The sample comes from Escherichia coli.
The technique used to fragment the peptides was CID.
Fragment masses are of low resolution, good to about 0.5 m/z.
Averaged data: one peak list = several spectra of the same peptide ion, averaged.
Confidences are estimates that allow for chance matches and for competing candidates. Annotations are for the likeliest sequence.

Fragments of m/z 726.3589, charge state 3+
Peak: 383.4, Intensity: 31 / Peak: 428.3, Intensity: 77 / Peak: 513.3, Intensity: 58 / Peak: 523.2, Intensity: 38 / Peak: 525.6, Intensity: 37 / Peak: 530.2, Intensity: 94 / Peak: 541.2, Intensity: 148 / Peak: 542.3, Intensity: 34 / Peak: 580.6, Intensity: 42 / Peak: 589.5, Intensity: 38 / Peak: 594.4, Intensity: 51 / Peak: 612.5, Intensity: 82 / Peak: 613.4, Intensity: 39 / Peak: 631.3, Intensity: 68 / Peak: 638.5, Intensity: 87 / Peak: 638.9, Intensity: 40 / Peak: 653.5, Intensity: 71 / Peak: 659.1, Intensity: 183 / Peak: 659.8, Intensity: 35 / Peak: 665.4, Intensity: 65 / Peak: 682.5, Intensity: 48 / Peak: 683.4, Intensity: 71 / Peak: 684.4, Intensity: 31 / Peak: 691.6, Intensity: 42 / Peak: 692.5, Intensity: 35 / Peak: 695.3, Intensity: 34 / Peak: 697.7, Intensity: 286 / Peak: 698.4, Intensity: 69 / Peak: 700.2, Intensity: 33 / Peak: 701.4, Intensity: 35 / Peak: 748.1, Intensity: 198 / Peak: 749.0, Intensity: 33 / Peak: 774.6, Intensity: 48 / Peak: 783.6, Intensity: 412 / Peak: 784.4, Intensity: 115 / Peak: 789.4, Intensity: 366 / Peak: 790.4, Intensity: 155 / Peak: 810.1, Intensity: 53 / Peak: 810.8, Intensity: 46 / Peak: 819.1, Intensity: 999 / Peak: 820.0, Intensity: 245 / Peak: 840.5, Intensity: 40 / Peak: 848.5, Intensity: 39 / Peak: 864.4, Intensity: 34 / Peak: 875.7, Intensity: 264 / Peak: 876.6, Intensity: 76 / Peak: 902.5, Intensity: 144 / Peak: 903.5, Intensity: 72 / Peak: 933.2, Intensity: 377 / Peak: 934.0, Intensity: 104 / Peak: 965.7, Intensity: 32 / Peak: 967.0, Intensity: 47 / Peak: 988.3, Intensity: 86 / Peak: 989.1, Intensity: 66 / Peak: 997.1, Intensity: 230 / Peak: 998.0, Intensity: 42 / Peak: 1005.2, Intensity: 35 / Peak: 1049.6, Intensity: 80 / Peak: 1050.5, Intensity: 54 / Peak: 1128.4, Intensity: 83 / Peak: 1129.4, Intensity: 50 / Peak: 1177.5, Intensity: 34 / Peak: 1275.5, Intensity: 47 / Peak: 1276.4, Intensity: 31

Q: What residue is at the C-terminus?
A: Arginine (R).

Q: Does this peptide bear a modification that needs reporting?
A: None to report.

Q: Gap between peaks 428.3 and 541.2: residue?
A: Observed 112.9, residue mass 113.1, matched to leucine or isoleucine (L/I).

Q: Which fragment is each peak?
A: 383.4 -> y3, 530.2 -> y4, 631.3 -> y5, 789.4 -> y7, 902.5 -> y8, 1049.6 -> y9, 1177.5 -> y10, 589.5 -> y10(2+), 748.1 -> y13(2+), 783.6 -> y14(2+), 819.1 -> y15(2+), 875.7 -> y16(2+), 933.2 -> y17(2+), 997.1 -> y18(2+), 428.3 -> b4, 541.2 -> b5, 612.5 -> b6, 683.4 -> b7, 1128.4 -> b11, 1275.5 -> b12, 638.5 -> b12(2+), 701.4 -> y6-NH3, 594.4 -> b6-H2O, 697.7 -> y12(2+) or y19(3+), 542.3 -> b5 13C, 684.4 -> b7 13C, 790.4 -> y7 13C, 903.5 -> y8 13C, 1050.5 -> y9 13C, 1129.4 -> b11 13C, 1276.4 -> b12 13C

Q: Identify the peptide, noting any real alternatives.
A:
1. SPQDIAATSEQFIASTFHAR (confidence 0.99)

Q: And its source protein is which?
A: Sensor protein KdpD (kdpD, P21865), residues 527 to 546.

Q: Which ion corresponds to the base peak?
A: Identity of m/z 819.1: y15(2+) - the last 15 residues (AATSEQFIASTFHAR), charge 2+.

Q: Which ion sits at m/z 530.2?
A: m/z 530.2 represents y4, namely the last 4 residues (FHAR), charge 1+.

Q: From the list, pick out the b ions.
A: b4, b5, b6, b7, b11 and b12.